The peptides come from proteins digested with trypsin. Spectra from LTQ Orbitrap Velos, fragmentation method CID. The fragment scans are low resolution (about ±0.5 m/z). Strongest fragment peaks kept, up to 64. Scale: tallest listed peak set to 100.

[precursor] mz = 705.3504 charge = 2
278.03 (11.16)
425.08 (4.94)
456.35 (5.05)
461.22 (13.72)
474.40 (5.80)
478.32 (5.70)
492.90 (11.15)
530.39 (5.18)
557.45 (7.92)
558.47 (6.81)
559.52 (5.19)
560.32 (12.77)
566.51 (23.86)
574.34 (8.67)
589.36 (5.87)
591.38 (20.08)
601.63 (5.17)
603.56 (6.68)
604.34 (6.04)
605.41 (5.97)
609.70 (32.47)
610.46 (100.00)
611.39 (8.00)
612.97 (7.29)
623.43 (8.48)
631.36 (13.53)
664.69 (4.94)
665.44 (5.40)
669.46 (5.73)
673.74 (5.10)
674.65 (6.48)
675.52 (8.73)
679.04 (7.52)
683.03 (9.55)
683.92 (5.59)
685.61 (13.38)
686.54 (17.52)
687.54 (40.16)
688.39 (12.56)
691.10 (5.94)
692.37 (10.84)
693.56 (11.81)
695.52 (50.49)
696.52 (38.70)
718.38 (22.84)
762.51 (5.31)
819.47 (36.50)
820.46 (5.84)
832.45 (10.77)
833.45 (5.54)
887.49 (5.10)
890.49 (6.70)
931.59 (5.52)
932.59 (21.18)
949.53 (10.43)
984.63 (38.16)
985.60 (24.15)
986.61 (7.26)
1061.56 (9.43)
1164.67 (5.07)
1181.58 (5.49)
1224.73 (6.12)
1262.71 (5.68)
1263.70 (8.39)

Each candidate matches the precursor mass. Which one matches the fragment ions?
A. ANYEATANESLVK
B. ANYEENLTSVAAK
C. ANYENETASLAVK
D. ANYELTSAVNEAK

D, sequence ANYELTSAVNEAK. Matched b and y fragment ions: 8 for A, 7 for B, 8 for C and 15 for D.

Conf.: very strong, 99%
Ion assignments: {"y5": 560.32, "y6": 631.36, "y7": 718.38, "y8": 819.47, "y9": 932.59, "y10": 1061.56, "y11": 1224.73, "y11(2+)": 612.97, "b4": 478.32, "b5": 591.38, "b6": 692.37, "b9": 949.53, "b12": 1263.70, "b5-NH3": 574.34, "b7-NH3": 762.51, "b8-H2O": 832.45, "b9-H2O": 931.59, "a11": 1164.67, "b4-NH3 or y4": 461.22, "y8+i": 820.46}